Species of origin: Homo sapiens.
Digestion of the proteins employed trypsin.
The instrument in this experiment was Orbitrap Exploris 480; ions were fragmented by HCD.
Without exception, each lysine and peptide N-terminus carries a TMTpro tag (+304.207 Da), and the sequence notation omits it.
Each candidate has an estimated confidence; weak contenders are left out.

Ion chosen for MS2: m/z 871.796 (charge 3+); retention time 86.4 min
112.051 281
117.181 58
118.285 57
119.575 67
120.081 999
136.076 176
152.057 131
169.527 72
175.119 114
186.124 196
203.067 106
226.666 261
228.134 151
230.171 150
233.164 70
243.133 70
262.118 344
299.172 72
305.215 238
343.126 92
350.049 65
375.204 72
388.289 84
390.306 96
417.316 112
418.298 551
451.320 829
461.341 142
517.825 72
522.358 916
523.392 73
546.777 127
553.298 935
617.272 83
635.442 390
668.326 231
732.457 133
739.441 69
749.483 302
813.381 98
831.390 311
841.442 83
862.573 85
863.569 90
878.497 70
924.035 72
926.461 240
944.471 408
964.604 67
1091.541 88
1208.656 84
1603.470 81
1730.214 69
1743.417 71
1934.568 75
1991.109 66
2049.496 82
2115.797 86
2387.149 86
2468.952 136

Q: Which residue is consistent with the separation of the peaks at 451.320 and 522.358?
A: The gap equals 71.038 and corresponds to alanine (A), which has a residue mass of 71.037.

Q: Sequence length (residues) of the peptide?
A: 18 residues long.

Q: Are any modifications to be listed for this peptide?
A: Reportable modification: yes; dioxidation on C2.

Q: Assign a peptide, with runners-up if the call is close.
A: IC(diox)DYLFNVSDSSALNLAK [very likely]

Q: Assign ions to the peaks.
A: immonium F at 120.081, immonium Y at 136.076, internal SD at 203.067, internal LN at 228.134, internal FN at 262.118, internal ALN at 299.172, whole tag at 305.215, internal LFN at 375.204, a(1) at 390.306, b(1) at 418.298, y(1) at 451.320, y(2) at 522.358, b(2) at 553.298, y(3) at 635.442, b(3) at 668.326, y(4)-NH3 at 732.457, y(4) at 749.483, b(4)-H2O at 813.381, b(4) at 831.390, y(5) at 862.573, y(5) 13C at 863.569, b(5)-H2O at 926.461, b(5) at 944.471, b(6) at 1091.541

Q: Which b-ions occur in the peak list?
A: b1, b2, b3, b4, b5 and b6.

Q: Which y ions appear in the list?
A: y1, y2, y3, y4 and y5.

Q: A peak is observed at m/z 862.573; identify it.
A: m/z 862.573 is due to y(5), that is, the last 5 residues (LNLAK), charge 1+.

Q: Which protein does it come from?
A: Double-stranded RNA-specific adenosine deaminase (ADAR, P55265), residues 303 to 320.